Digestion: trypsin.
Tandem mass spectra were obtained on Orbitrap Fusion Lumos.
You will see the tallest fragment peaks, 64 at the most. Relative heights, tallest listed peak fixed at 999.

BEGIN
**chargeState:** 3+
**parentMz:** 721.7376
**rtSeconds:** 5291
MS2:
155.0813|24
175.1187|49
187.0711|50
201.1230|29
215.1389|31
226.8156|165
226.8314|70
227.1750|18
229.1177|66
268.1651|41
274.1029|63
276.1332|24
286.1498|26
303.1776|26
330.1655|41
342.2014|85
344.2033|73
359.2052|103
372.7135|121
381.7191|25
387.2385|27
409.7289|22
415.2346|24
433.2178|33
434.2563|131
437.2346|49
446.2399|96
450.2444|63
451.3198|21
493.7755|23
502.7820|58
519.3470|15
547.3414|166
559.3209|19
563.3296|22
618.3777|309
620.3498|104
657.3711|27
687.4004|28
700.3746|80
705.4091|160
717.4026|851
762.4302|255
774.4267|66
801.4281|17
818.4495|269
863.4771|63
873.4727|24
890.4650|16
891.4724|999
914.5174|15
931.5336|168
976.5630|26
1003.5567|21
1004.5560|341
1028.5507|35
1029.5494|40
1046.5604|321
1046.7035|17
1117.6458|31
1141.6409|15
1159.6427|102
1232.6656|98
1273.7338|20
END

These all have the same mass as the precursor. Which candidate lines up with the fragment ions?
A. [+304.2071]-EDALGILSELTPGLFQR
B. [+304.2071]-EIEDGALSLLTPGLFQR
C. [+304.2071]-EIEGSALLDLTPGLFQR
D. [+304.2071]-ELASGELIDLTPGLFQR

(D)
Series b and y, matched ions: 13 for A, 13 for B, 18 for C and 21 for D.

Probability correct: 99%
Peak assignments:
m/z 155.0813: int(PG)
m/z 175.1187: y1
m/z 187.0711: int(GE)
m/z 201.1230: int(ID-CO)
m/z 215.1389: int(LT)
m/z 227.1750: int(LI)
m/z 229.1177: int(ID)
m/z 268.1651: int(PGL)
m/z 274.1029: int(SGE)
m/z 276.1332: int(FQ)
m/z 286.1498: y2-NH3
m/z 303.1776: y2
m/z 330.1655: int(DLT)
m/z 342.2014: int(LID)
m/z 359.2052: y6 2+
m/z 409.7289: y7 2+
m/z 415.2346: int(PGLF)
m/z 433.2178: y3-NH3
m/z 434.2563: b1
m/z 446.2399: int(GLFQ)
m/z 450.2444: y3
m/z 519.3470: a2
m/z 547.3414: b2
m/z 563.3296: y4
m/z 618.3777: b3
m/z 620.3498: y5
m/z 687.4004: b4-H2O
m/z 700.3746: y6-NH3
m/z 705.4091: b4
m/z 717.4026: y6
m/z 762.4302: b5
m/z 801.4281: y7-NH3
m/z 818.4495: y7
m/z 863.4771: a6
m/z 891.4724: b6
m/z 931.5336: y8
m/z 976.5630: a7
m/z 1004.5560: b7
m/z 1028.5507: y9-H2O
m/z 1029.5494: y9-H2O 13C
m/z 1046.5604: y9
m/z 1117.6458: b8
m/z 1141.6409: y10-H2O
m/z 1159.6427: y10
m/z 1232.6656: b9